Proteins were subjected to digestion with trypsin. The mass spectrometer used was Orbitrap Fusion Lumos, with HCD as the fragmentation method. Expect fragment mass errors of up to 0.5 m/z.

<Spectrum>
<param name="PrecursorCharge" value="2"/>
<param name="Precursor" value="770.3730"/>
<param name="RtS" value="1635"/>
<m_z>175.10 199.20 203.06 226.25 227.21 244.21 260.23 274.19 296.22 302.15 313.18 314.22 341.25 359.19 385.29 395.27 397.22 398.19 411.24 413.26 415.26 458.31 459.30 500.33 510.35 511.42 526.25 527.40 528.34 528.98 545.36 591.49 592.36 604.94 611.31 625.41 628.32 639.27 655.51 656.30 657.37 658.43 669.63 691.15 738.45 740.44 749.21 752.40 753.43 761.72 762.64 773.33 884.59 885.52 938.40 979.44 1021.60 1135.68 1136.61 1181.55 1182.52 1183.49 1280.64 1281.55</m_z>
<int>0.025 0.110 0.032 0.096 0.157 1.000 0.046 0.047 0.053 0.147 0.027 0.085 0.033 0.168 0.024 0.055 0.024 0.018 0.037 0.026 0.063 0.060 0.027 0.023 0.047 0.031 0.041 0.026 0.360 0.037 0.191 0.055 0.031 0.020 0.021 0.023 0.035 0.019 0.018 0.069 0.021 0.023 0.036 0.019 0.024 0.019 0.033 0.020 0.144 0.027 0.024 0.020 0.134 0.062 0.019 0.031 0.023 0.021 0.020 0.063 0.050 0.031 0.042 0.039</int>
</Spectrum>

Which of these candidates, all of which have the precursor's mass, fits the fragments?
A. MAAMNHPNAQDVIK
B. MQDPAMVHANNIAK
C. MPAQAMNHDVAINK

MAAMNHPNAQDVIK, labeled A. Matched b and y ions stand at 15 for A, 4 for B and 1 for C.

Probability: 99%
Labelled peaks: 260.23 = y2, 359.19 = y3, 884.59 = y8, 1021.60 = y9, 1135.68 = y10, 203.06 = b2, 274.19 = b3, 656.30 = b6, 753.43 = b7, 938.40 = b9, 1181.55 = b11, 1280.64 = b12, 341.25 = y3-H2O, 639.27 = b6-NH3, 175.10 = a2, 628.32 = a6, 657.37 = b6 isotope, 885.52 = y8 isotope, 1182.52 = b11 isotope, 1281.55 = b12 isotope